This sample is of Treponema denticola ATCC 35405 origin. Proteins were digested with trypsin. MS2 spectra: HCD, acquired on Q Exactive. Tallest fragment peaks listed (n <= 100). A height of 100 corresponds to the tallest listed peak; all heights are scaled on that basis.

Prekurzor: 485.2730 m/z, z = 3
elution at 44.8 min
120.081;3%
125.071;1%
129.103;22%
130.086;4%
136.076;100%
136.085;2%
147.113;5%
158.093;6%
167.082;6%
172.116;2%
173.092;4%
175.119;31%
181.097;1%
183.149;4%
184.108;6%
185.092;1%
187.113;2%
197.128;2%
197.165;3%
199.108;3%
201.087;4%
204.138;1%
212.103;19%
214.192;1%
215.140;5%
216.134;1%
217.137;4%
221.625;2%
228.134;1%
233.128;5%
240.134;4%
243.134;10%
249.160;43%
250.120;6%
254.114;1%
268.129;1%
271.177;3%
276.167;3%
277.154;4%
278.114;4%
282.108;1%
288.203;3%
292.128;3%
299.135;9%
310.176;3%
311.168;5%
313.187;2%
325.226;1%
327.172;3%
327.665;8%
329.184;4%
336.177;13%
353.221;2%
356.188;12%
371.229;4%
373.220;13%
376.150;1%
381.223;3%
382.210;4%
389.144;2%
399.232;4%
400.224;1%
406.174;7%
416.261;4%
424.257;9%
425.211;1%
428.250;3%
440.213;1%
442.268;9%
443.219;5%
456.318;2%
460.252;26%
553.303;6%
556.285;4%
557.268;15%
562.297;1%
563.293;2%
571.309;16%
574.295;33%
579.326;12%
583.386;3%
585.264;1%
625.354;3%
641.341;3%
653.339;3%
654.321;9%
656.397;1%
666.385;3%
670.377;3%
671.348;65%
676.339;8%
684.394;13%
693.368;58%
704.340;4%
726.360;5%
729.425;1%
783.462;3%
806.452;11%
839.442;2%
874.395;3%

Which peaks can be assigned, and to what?
158.09 y1-NH3, 167.08 int(SP-H2O), 173.09 a2, 175.12 y1, 181.10 int(PT-H2O), 184.11 int(PN-CO), 185.09 int(SP), 187.11 y3++, 197.13 int(VP), 199.11 int(PT), 201.09 b2, 212.10 int(PN), 215.14 int(IE-CO), 221.63 y4-H2O++, 243.13 int(IE), 276.17 y2, 277.15 b5-H2O++, 299.14 int(PNS), 311.17 b3-H2O, 327.17 y6-H2O++, 327.67 y6-NH3++, 329.18 b3, 336.18 y6++, 353.22 int(EKI-H2O), 371.23 int(EKI), 373.22 y3, 424.26 b4-H2O, 442.27 b4, 460.25 y4, 553.30 b5-H2O, 556.29 y5-H2O, 557.27 y5-NH3, 571.31 b5, 574.30 y5, 653.34 y6-H2O, 654.32 y6-NH3, 656.40 a6, 666.39 b6-H2O, 671.35 y6, 684.39 b6, 783.46 b7

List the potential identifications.
AEKIELVPNSPTR, confident